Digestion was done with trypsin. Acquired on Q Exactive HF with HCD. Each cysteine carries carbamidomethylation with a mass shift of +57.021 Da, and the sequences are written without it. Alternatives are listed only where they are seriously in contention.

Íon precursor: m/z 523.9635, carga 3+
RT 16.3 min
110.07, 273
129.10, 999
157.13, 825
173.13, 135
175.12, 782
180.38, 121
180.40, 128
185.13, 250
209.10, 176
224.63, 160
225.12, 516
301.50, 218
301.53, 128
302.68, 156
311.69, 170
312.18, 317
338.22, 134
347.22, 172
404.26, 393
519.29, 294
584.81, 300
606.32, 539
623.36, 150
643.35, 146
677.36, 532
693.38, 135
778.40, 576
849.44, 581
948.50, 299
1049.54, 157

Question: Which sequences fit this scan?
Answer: ALKAHTVATASDTKR [0.99]

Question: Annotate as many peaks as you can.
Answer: 175.12 is y1 +R | 404.26 is y3 +TK | 519.29 is y4 +D | 606.32 is y5 +S | 677.36 is y6 +A | 778.40 is y7 +T | 849.44 is y8 +A | 948.50 is y9 +V | 693.38 is y13++ | 185.13 is b2 +AL | 311.69 is b6++ | 584.81 is y11-H2O++ | 302.68 is b6-H2O++ | 157.13 is a2 | 209.10 is internal AH | 110.07 is Imm-H

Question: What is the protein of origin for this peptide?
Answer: SprT-like domain-containing protein (OGH68_26530, A0ABY6ICD3), residues 124 to 138.

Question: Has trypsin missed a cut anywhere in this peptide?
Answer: Missed sites: 2, after K3 and K14.

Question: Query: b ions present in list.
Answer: b2 and b6.

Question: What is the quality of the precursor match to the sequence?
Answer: Theory gives m/z 523.9618; the error is then +3.3 ppm.